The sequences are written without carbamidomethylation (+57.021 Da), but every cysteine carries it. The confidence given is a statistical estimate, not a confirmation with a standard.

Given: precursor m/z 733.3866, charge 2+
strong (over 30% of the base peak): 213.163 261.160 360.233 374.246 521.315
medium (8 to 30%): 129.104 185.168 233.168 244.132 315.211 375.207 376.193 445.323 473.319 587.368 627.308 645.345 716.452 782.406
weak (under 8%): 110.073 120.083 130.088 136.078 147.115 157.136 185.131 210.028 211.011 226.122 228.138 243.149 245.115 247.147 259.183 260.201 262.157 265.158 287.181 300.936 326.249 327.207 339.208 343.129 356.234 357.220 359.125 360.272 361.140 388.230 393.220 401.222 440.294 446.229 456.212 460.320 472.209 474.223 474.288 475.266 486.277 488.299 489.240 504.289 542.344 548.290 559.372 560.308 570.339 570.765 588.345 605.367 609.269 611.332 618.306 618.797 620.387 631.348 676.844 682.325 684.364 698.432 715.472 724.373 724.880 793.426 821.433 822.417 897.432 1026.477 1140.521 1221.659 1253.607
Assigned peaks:
245.12	y2 +PE
401.22	y3 +R
548.29	y4 +F
645.35	y5 +P
782.41	y6 +H
897.43	y7 +D
1026.48	y8 +E
1140.52	y9 +N
570.77	y9++
1253.61	y10 +I
627.31	y10++
676.84	y11++ +V
213.16	b2 +IV
326.25	b3 +I
440.29	b4 +N
684.36	b6 +ED
821.43	b7 +H
1221.66	b10 +PFR
611.33	b10++
618.31	y10-H2O++
618.80	y10-NH3++
185.17	a2
793.43	a7
724.37	parent-H2O++
724.88	parent-NH3++
327.21	int(VIN)
359.13	int(NED)
472.21	int(INED)
110.07	immonium H
120.08	immonium F
ID: IVINEDHPFRPE
Confidence: 0.99
Other contenders: none close
Mods: none
Molecular formula: C66H100N18O20
Monoisotopic mass: 1464.7361 Da
Mass error: +15.4 ppm
Intensity explained: 25%
Backbone bonds with an ion: 10 of 11
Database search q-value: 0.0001
Protein: 2'3' and 3'5' cyclic nucleotide monophosphates phosphodiesterase involved in biofilm formation (pdeB, A0A1D2KHD5)
Position in protein: 255-266
Taxon: Brochothrix thermosphacta
Measured neutral mass: 1464.759 Da
Residues the ladder does not order: P11-E12

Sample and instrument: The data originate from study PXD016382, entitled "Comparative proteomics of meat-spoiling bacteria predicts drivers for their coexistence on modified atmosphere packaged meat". The sample: material: bacterial cells; medium: meat simulation medium; time: exponential growth phase. The peptides result from digestion with trypsin. The instrument in this experiment was Q Exactive HF-X; ions were fragmented by HCD.